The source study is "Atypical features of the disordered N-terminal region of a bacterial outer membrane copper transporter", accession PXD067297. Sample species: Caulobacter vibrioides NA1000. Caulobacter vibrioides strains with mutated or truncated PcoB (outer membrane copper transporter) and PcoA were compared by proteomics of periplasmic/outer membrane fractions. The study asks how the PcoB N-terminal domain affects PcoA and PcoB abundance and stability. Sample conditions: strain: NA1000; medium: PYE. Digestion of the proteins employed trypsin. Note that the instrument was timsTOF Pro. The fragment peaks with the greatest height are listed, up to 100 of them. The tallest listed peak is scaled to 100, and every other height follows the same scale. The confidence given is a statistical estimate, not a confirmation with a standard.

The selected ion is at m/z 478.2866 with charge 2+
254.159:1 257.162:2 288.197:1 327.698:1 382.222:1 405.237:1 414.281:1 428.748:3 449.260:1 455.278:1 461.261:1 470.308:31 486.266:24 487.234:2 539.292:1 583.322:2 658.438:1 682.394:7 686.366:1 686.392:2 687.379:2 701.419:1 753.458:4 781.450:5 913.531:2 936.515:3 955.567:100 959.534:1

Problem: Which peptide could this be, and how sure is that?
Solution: LRTDPVVR, 99%

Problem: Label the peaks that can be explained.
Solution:
precursor: 955.567
y4: 470.308
b4: 486.266
b6: 682.394
b7: 781.450
a7: 753.458
b5: 583.322
y2-NH3: 257.162
y6: 686.392
b7-H2O(2+): 382.222

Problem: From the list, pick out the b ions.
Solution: b4, b5, b6 and b7.